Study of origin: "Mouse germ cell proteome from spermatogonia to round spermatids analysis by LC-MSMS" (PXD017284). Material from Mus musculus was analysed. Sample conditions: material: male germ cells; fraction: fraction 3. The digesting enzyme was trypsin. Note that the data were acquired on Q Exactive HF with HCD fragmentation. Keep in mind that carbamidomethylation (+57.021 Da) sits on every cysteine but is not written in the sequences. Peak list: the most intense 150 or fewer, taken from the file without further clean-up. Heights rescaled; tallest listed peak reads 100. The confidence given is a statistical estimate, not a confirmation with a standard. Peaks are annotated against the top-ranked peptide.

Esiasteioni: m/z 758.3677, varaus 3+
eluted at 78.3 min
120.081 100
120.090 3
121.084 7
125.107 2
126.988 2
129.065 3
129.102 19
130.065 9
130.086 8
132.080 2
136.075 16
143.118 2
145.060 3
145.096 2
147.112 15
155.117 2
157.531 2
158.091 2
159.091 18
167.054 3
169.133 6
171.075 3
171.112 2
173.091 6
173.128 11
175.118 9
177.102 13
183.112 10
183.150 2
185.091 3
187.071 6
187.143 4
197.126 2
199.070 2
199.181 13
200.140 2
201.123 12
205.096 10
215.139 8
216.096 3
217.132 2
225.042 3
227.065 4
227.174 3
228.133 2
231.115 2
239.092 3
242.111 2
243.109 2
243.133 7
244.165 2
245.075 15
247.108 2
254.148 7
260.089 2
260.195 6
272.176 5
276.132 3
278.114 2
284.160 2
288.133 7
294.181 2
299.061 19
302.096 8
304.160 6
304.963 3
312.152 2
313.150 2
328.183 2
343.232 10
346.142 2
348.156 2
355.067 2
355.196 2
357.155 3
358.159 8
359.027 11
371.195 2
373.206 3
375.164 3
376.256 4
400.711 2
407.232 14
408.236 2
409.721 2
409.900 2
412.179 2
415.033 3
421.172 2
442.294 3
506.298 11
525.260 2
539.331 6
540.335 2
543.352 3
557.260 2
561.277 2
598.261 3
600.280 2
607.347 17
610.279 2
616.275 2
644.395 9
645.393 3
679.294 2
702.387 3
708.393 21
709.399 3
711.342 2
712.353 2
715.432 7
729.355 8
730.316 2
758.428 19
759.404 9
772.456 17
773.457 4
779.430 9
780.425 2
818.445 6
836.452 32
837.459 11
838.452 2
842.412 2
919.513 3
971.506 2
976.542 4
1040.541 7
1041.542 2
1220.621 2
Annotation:
147.112: y1
260.195: y2
407.232: y3
506.298: y4
607.347: y5
708.393: y6
779.430: y7
836.452: y8
1040.541: y10
201.123: b2
373.206: b4
129.102: y1-H2O
130.086: y1-NH3
343.232: y3-CH4SO
543.352: y5-CH4SO
644.395: y6-CH4SO
715.432: y7-CH4SO
772.456: y8-CH4SO
818.445: y8-H2O
409.721: y8-H2O++
976.542: y10-CH4SO
183.112: b2-H2O
254.148: b3-H2O
355.196: b4-H2O
729.355: b7-H2O
173.128: a2
244.165: a3
129.065: int GA
145.096: int AT-CO
173.091: int AT
177.102: int GF-CO
187.071: int EG
205.096: int GF
215.139: int LE-CO
227.065: int ED-H2O
243.133: int LE
245.075: int ED
247.108: int VM(+15.99)
276.132: int FGA
288.133: int TW
302.096: int DEG
348.156: int TVM(+15.99)
357.155: int STW-H2O
358.159: int LED
375.164: int STW
120.081: imm. F
159.091: imm. W
121.084: imm. F iso1
408.236: y3 iso1
645.393: y6-CH4SO iso1
709.399: y6 iso1
773.457: y8-CH4SO iso1
837.459: y8 iso1
1041.542: y10 iso1
Shortlist:
#1 LSATSTWLEDEGFGATTVM(+15.99)LK (0.99)
Modifications: oxidation on M19; Chemical formula: C100H157N23O35S; Cleavages seen: 11 of 20; Neutral mass: 2272.081 Da; Residues the ladder does not order: L1-S2, A3-T4, S5-E11, G12-F13